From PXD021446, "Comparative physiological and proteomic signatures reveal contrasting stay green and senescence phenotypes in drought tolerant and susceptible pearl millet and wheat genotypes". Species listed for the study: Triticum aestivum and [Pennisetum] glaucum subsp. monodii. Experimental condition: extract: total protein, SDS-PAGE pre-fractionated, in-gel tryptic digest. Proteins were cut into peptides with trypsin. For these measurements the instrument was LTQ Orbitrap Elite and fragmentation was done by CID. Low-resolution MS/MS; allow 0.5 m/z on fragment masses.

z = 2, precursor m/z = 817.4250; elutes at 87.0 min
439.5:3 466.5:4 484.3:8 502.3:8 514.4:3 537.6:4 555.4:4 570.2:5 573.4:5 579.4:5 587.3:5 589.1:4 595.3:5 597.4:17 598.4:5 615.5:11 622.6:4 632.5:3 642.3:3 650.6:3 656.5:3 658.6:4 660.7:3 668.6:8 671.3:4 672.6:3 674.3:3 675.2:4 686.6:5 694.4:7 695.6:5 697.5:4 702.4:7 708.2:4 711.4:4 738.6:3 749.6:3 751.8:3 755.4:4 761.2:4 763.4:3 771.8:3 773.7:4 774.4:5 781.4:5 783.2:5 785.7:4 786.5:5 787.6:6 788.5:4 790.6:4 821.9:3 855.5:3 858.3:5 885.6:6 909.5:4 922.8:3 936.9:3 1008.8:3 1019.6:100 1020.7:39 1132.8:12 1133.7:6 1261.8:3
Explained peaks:
| m/z | ion |
|---|---|
| 1019.6 | y(8)+ |
| 1020.7 | y(8)+ 13C |
| 597.4 | b(6)-H2O+ |
| 1132.8 | y(9)+ |
| 615.5 | b(6)+ |
| 484.3 | b(5)-H2O+ |
| 502.3 | b(5)+ |
| 1133.7 | y(9)+ 13C |
| 595.3 | y(4)+ |
| 598.4 | b(6)-H2O+ 13C |
| 466.5 | y(3)+ |
| 790.6 | y(6)-NH3+ |
| 1261.8 | y(10)+ |
Proposed peptides:
1. LATSEIPDIVEQYR	0.99
Modifications: none | Theoretical neutral mass: 1632.8359 Da | Precursor error: -0.3 ppm | Intensity explained: 51% | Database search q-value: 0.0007 | Stretches of unproven order: L1-S4, P7-V10, Q12-R14